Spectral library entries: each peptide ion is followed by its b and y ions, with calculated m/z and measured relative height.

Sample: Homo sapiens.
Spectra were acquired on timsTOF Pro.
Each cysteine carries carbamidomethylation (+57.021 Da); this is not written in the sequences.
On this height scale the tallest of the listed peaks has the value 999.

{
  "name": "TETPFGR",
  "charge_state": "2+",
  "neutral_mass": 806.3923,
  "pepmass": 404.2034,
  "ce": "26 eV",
  "m_z": [231.098, 232.140, 332.145, 379.209, 476.262, 577.309, 706.352],
  "rel": [279, 111, 128, 139, 560, 999, 386],
  "annotation": ["b2+", "y2+", "b3+", "y3+", "y4+", "y5+", "y6+"]
}

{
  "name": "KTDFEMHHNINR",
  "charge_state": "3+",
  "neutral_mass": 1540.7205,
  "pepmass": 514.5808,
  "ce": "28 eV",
  "m_z": [327.178, 395.707, 402.246, 516.289, 599.283, 653.348, 656.796, 707.320, 790.407, 921.447, 1050.490],
  "rel": [646, 544, 999, 734, 544, 489, 897, 652, 938, 353, 387],
  "annotation": ["y5++", "y6++", "y3+", "y4+", "y9++", "y5+", "y10++", "y11++", "y6+", "y7+", "y8+"]
}

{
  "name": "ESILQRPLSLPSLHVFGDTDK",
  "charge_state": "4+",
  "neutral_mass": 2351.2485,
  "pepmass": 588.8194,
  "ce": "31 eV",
  "m_z": [363.187, 535.236, 559.777, 608.304, 682.304, 708.362, 764.904, 781.373, 813.430, 918.432, 1031.516, 1215.600],
  "rel": [394, 517, 551, 526, 999, 389, 423, 374, 497, 271, 192, 133],
  "annotation": ["y3+", "y5+", "y10++", "y11++", "y6+", "y13++", "y14++", "y7+", "y15++", "y8+", "y9+", "y11+"]
}

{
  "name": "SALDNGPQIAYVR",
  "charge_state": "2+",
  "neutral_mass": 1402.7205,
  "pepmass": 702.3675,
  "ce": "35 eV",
  "m_z": [508.288, 621.372, 846.483, 903.505, 1017.548, 1130.548, 1132.575],
  "rel": [946, 673, 999, 389, 526, 599, 747],
  "annotation": ["y4+", "y5+", "y7+", "y8+", "y9+", "b11+", "y10+"]
}

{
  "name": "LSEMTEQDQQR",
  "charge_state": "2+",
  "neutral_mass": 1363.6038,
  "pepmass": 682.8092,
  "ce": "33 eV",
  "m_z": [330.166, 546.263, 562.254, 674.322, 803.364, 904.412, 1035.452, 1164.495, 1251.527],
  "rel": [614, 700, 999, 692, 653, 480, 362, 795, 440],
  "annotation": ["b3+", "y4+", "b5+", "y5+", "y6+", "y7+", "y8+", "y9+", "y10+"]
}

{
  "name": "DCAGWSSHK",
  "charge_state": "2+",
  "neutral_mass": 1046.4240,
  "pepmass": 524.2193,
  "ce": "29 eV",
  "m_z": [276.065, 458.236, 644.315, 701.337, 772.374],
  "rel": [739, 999, 397, 862, 657],
  "annotation": ["b2+", "y4+", "y5+", "y6+", "y7+"]
}

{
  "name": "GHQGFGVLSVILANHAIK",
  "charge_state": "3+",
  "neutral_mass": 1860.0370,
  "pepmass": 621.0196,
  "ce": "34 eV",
  "m_z": [323.146, 327.190, 380.168, 383.732, 468.293, 527.236, 582.336, 584.258, 653.373, 683.326, 766.457, 796.410, 879.541, 883.442, 978.609, 982.510, 1065.641, 1095.595],
  "rel": [657, 992, 820, 792, 657, 335, 999, 628, 621, 635, 606, 999, 799, 392, 849, 614, 714, 278],
  "annotation": ["b3+", "y6++", "b4+", "y7++", "y4+", "b5+", "y5+", "b6+", "y6+", "b7+", "y7+", "b8+", "y8+", "b9+", "y9+", "b10+", "y10+", "b11+"]
}

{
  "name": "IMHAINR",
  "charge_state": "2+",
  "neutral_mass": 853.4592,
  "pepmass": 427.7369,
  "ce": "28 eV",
  "m_z": [289.162, 382.191, 402.246, 453.228, 473.283, 610.342, 741.382],
  "rel": [20, 122, 391, 453, 831, 999, 334],
  "annotation": ["y2+", "b3+", "y3+", "b4+", "y4+", "y5+", "y6+"]
}

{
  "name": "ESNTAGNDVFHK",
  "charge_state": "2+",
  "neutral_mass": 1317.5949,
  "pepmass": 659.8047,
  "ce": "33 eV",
  "m_z": [431.240, 503.210, 816.400, 887.437, 1102.528],
  "rel": [666, 481, 691, 999, 469],
  "annotation": ["y3+", "b5+", "y7+", "y8+", "y10+"]
}

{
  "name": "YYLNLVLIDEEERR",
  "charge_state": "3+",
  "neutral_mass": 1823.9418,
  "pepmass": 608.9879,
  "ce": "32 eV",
  "m_z": [327.134, 359.678, 473.733, 530.275, 579.809, 589.305, 636.351, 693.373, 718.348, 749.915, 831.446, 833.375, 946.459, 1059.543],
  "rel": [533, 504, 485, 645, 575, 500, 980, 622, 363, 744, 999, 203, 47, 198],
  "annotation": ["b2+", "y5++", "y7++", "y8++", "y9++", "y4+", "y10++", "y11++", "y5+", "y12++", "y13++", "y6+", "y7+", "y8+"]
}

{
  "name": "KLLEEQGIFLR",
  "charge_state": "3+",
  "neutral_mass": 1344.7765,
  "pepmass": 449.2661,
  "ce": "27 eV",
  "m_z": [435.271, 484.313, 496.264, 548.355, 605.377, 613.356, 733.436, 798.436],
  "rel": [700, 715, 722, 999, 751, 897, 649, 270],
  "annotation": ["y3+", "b4+", "y8++", "y4+", "y5+", "b5+", "y6+", "b7+"]
}

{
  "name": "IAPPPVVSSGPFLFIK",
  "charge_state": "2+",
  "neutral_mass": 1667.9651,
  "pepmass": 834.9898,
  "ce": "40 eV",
  "m_z": [407.265, 764.471, 821.492, 908.524, 995.556, 1094.625, 1290.746, 1387.798],
  "rel": [999, 392, 544, 746, 948, 619, 746, 847],
  "annotation": ["y3+", "y6+", "y7+", "y8+", "y9+", "y10+", "y12+", "y13+"]
}

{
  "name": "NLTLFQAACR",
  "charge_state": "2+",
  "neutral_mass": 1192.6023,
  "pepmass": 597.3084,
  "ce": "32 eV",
  "m_z": [406.187, 589.334, 605.282, 752.351, 865.435, 966.483],
  "rel": [430, 394, 681, 686, 389, 999],
  "annotation": ["y3+", "b5+", "y5+", "y6+", "y7+", "y8+"]
}

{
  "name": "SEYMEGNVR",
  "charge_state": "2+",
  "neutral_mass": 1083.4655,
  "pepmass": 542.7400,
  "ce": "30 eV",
  "m_z": [380.145, 388.230, 445.252, 574.294, 640.228, 697.250, 705.335, 868.398],
  "rel": [412, 247, 448, 759, 258, 294, 999, 788],
  "annotation": ["b3+", "y3+", "y4+", "y5+", "b5+", "b6+", "y6+", "y7+"]
}